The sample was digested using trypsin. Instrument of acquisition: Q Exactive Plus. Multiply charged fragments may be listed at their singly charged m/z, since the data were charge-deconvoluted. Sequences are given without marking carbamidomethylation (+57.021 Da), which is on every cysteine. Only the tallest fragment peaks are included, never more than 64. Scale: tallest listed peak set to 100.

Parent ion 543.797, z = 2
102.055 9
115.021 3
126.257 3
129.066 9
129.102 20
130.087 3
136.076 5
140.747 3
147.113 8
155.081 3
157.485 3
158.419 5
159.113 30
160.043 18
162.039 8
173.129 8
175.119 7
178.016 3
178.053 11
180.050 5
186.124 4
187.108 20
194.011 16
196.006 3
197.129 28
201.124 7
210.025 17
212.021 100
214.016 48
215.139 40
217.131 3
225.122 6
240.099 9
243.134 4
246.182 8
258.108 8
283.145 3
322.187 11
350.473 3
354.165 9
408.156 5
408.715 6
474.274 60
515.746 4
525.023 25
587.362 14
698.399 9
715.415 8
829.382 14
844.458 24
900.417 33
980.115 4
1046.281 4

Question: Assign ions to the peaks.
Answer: 147.113 -> y1; 246.182 -> y2; 474.274 -> y4; 587.362 -> y5; 715.415 -> y6; 844.458 -> y7; 243.134 -> b2; 129.102 -> y1-18; 130.087 -> y1-17; 698.399 -> y6-17; 225.122 -> b2-18; 354.165 -> b3-18; 102.055 -> a1; 215.139 -> a2

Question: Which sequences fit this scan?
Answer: EIEQLPMVK
Conf.: confident, 99%

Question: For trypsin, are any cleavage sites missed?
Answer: None present.

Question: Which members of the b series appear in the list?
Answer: b2.

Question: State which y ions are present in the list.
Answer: y1, y2, y4, y5, y6 and y7.